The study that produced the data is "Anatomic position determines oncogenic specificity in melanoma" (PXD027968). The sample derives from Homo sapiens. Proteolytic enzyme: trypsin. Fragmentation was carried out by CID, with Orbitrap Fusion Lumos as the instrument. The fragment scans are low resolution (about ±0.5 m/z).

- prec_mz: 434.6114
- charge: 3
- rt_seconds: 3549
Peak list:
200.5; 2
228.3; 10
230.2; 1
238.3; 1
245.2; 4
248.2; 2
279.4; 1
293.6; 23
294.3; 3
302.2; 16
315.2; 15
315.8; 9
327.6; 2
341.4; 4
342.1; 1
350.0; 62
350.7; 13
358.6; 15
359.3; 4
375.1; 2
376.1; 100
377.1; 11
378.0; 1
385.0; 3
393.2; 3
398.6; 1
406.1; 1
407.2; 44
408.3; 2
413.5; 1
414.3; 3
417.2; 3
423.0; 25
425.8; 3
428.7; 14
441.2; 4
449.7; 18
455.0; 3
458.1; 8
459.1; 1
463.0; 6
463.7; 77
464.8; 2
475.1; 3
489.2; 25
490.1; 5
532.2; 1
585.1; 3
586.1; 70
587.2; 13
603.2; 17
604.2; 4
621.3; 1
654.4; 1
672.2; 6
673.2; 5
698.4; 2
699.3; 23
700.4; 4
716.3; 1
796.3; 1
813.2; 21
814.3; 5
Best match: (tmt)-QVEINLK(tmt) (prob. 0.95)
Mods: a TMT 6/10/11-plex tag on the N-terminus and a TMT 6/10/11-plex tag on K7
Molecular formula: C53[13C]8H106N12[15N]2O16
Calculated mass: 1300.8120 Da
Precursor error: +0.3 ppm
Source protein: Leucine-rich repeat-containing protein 7 (LRRC7, Q96NW7)
Taxon: Homo sapiens
What each peak is: y1 at 376.1, b6++ at 463.7, b3 at 586.1, b4++ at 350.0, b5++ at 407.2, y2 at 489.2, y5++ at 423.0, b4 at 699.3, b3++ at 293.6, b5 at 813.2, y3 at 603.2, y3++ at 302.2, y4++ at 358.6, p-H2O+++ at 428.7, b3 M+1 at 587.2, y1 M+1 at 377.1, b5 M+1 at 814.3, y2 M+1 at 490.1, y3 M+1 at 604.2, b4 M+1 at 700.4, y4 at 716.3